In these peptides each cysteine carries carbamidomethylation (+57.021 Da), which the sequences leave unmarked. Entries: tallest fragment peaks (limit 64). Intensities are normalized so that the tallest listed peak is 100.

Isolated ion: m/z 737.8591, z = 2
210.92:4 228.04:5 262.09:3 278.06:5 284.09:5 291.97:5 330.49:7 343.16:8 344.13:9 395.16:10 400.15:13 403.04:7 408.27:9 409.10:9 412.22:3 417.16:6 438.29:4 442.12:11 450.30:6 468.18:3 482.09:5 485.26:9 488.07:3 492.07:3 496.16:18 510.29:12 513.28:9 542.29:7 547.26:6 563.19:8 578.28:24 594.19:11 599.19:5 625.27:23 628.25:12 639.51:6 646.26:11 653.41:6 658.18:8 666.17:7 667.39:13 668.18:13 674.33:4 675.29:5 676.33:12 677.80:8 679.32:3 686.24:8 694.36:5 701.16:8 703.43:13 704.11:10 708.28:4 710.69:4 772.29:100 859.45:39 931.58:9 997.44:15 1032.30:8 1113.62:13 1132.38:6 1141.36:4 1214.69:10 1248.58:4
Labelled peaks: 262.09 (y2 +DK) | 450.30 (y4 +ST) | 578.28 (y5 +Q) | 675.29 (y6 +P) | 772.29 (y7 +P) | 859.45 (y8 +S) | 228.04 (b2 +LN) | 343.16 (b3 +D) | 703.43 (b7) | 658.18 (y6-NH3) | 210.92 (b2-NH3) | 599.19 (b6-NH3) | 686.24 (b7-NH3)
Proposed sequence: LNDTTASPPQSTDK - confident
Mods: none | Elemental formula: C60H99N17O26 | Theoretical neutral mass: 1473.6947 Da | Precursor mass error: +6.1 ppm | Matched intensity: 36% | Backbone bonds with an ion: 8 of 13 | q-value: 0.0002 | Neutral mass: 1473.704 Da | Order taken from the database: L1-N2, T4-A6, S11-T12, D13-K14

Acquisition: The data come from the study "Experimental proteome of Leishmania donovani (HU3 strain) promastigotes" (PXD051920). The sample material stems from Leishmania donovani. Sample details: strain: HU3; material: promastigote cells; time: mid-logarithmic growth phase; medium: RPMI with 10% fetal bovine serum and hemin. Digest: trypsin. Run on LTQ Orbitrap Velos. Fragment masses are of low resolution, good to about 0.5 m/z.